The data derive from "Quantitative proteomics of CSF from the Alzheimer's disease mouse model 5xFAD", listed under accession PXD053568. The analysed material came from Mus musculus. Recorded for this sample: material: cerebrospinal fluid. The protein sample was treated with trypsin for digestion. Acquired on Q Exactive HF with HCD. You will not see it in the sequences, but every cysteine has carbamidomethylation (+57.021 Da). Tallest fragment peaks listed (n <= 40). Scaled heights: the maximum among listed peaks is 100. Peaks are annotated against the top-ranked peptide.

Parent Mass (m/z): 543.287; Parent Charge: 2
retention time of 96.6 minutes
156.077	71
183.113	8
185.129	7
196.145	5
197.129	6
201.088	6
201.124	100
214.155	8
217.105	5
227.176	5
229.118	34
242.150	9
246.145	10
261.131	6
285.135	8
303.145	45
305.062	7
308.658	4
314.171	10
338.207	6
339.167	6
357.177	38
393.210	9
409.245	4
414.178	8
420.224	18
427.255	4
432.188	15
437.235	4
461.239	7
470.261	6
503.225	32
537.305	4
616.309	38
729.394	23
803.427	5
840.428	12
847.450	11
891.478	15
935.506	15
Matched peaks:
mz,ion
156.08,y1
185.13,internal LA
201.09,internal AE
201.12,a2
214.16,internal LQ-28
227.18,internal IL
229.12,b2
242.15,internal LQ
285.14,y2-18
303.15,y2
308.66,y5(2+)
314.17,internal LAE
339.17,b3-18
357.18,b3
414.18,y3-18
420.22,y7-18(2+)
427.26,internal ILAE
432.19,y3
461.24,internal LAEF
470.26,b4
503.23,y4
616.31,y5
729.39,y6
840.43,y7-17
First choice: DLQILAEFH (99%)
Mods: none
Molecular formula: C50H76N12O15
Explained intensity: 81%
Backbone bonds with an ion: 7 of 8
Observed mass: 1084.559 Da
Termini: one end was not made by the enzyme
Stretches of unproven order: D1-L2